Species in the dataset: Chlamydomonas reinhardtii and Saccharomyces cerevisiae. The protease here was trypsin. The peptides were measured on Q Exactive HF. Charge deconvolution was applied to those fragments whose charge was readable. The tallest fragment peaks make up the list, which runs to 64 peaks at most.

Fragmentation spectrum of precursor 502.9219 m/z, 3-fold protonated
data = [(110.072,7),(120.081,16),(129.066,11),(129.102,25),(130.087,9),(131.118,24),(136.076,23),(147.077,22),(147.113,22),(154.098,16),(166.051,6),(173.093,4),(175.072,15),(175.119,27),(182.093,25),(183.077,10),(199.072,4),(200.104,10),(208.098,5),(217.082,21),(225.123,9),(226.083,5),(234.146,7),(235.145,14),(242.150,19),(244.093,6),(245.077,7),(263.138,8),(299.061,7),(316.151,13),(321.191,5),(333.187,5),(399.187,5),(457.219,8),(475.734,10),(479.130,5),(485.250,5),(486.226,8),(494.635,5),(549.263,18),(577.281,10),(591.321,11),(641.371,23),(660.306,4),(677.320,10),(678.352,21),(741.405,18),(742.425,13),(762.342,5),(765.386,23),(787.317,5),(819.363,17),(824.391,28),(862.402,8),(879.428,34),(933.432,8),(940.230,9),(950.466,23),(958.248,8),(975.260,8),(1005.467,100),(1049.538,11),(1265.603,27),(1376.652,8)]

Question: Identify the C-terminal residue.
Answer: R (arginine).

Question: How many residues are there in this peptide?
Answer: 14 residues in total.

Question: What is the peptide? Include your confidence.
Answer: LQTDVANSSSNSKR (0.99)

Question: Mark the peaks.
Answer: 175.119 -> y1 | 225.123 -> b2-NH3 | 242.150 -> b2 | 316.151 -> int(TDV) | 475.734 -> y9++ | 591.321 -> y5 | 678.352 -> y6 | 765.386 -> y7 | 862.402 -> y8-NH3 | 879.428 -> y8 | 933.432 -> y9-NH3 | 950.466 -> y9 | 1049.538 -> y10 | 1265.603 -> y12 | 1376.652 -> y13-NH3